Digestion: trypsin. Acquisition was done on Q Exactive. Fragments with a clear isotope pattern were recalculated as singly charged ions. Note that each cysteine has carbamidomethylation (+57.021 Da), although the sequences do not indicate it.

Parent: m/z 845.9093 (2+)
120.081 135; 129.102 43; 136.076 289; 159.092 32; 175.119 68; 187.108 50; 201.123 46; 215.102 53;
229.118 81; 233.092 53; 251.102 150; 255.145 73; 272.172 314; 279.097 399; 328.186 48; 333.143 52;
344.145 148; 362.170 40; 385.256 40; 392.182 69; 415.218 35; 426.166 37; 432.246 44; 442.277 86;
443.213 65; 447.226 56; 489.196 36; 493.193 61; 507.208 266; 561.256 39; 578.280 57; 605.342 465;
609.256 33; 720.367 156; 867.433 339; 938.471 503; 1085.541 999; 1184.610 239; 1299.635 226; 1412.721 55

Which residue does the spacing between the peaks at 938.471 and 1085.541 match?
The gap amounts to 147.070; the matching residue is phenylalanine (F) at residue mass 147.068.

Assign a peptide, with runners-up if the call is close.
YDLDVFAFDYGIPR
ID confidence: 0.99

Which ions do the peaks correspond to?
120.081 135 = immonium F; 129.102 43 = unassigned; 136.076 289 = immonium Y; 159.092 32 = unassigned; 175.119 68 = y1; 187.108 50 = int DV-28; 201.123 46 = int DL-28; 215.102 53 = int DV;
229.118 81 = int DL; 233.092 53 = unassigned; 251.102 150 = a2; 255.145 73 = y2-17; 272.172 314 = y2; 279.097 399 = b2; 328.186 48 = int LDV; 333.143 52 = unassigned;
344.145 148 = int DLD; 362.170 40 = int DVF; 385.256 40 = y3; 392.182 69 = b3; 415.218 35 = unassigned; 426.166 37 = int FDY; 432.246 44 = unassigned; 442.277 86 = y4;
443.213 65 = int DLDV; 447.226 56 = unassigned; 489.196 36 = b4-18; 493.193 61 = unassigned; 507.208 266 = b4; 561.256 39 = unassigned; 578.280 57 = unassigned; 605.342 465 = y5;
609.256 33 = unassigned; 720.367 156 = y6; 867.433 339 = y7; 938.471 503 = y8; 1085.541 999 = y9; 1184.610 239 = y10; 1299.635 226 = y11; 1412.721 55 = y12

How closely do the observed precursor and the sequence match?
Theory gives m/z 845.9092; the error is then +0.1 ppm.

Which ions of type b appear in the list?
b2, b3 and b4.